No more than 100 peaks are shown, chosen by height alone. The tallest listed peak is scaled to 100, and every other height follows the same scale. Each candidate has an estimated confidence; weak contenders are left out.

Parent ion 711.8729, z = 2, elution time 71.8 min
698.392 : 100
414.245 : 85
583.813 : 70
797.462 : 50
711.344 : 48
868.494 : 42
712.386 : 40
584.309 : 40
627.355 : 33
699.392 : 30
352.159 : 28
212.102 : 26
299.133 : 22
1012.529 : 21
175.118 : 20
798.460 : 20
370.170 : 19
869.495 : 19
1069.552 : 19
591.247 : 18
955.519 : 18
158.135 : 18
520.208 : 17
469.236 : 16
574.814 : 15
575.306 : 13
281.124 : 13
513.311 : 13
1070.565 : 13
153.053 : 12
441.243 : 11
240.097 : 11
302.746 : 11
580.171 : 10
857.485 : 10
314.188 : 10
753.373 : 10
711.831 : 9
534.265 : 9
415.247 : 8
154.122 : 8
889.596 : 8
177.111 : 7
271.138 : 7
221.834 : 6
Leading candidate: QQPGGSAVANVPAAR - very strong, 99%
PTMs: none | Calculated monoisotopic mass: 1421.7375 Da | Cleavages seen: 10 of 14 | Order not shown by the fragments: P12-A14
Peak annotations:
175.118  y1+
212.102  PGG internal
240.097  b2-NH3+
299.133  PGGS internal
370.170  PGGSA internal
414.245  y4+
415.247  y4+ 13C
469.236  PGGSAV internal
513.311  y5+
574.814  y13-H2O++
575.306  y13-NH3++
583.813  y13++
627.355  y6+
698.392  y7+
699.392  y7+ 13C
797.462  y8+
798.460  y8+ 13C
868.494  y9+
869.495  y9+ 13C
955.519  y10+
1069.552  y12+
1070.565  y12+ 13C

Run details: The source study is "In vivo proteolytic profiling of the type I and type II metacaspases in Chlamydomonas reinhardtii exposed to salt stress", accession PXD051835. The sample was obtained from Chlamydomonas reinhardtii. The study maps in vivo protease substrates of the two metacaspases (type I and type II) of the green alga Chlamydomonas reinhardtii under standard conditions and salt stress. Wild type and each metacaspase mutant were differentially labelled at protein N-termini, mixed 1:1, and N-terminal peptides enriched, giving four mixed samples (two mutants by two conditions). Proteolysis was carried out with trypsin. Instrument: Q Exactive HF, HCD.